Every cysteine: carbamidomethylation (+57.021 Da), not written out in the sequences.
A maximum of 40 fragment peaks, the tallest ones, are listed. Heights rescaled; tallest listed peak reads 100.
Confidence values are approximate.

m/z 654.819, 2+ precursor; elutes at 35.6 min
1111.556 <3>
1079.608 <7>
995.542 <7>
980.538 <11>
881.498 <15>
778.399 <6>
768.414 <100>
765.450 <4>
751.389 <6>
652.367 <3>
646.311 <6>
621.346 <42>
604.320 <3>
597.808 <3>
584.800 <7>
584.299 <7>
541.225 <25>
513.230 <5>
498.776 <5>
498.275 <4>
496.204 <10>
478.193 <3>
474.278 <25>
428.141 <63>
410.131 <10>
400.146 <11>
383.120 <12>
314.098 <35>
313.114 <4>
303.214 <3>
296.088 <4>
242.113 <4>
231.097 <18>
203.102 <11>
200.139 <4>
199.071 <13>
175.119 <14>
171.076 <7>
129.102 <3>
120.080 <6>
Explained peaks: imm(F) = 120.080; a2+ = 171.076; y1+ = 175.119; b2+ = 199.071; b3-H2O+ = 296.088; y2+ = 303.214; b3+ = 314.098; a4+ = 400.146; b4-H2O+ = 410.131; b4+ = 428.141; y4+ = 474.278; y8++ = 498.275; y8++ isotope = 498.776; a5+ = 513.230; b5+ = 541.225; y10++ = 584.299; y10++ isotope = 584.800; y5-NH3+ = 604.320; y5+ = 621.346; prec-NH3++ = 646.311; y6-NH3+ = 751.389; y6+ = 768.414; y7+ = 881.498; y8+ = 995.542
Best candidate: [+26.0157]-DGDNIFFGNKR
Probability correct: 0.90
From protein: Uncharacterized protein (CTI18_03575, A0A2G8IAC2) | Protein positions: 433-443 | Protein's organism: Prevotella intermedia | Residues whose order the peaks leave open: G8-N9

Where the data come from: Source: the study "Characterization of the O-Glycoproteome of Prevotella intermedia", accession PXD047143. Species sampled: Prevotella intermedia ATCC 25611 = DSM 20706. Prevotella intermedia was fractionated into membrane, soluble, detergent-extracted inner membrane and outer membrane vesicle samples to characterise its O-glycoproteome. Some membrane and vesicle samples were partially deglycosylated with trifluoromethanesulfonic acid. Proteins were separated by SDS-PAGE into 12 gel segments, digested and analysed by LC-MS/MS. The sample: strain: ATCC 25611. The enzyme used for digestion was trypsin. Which instrument? Orbitrap Fusion Lumos.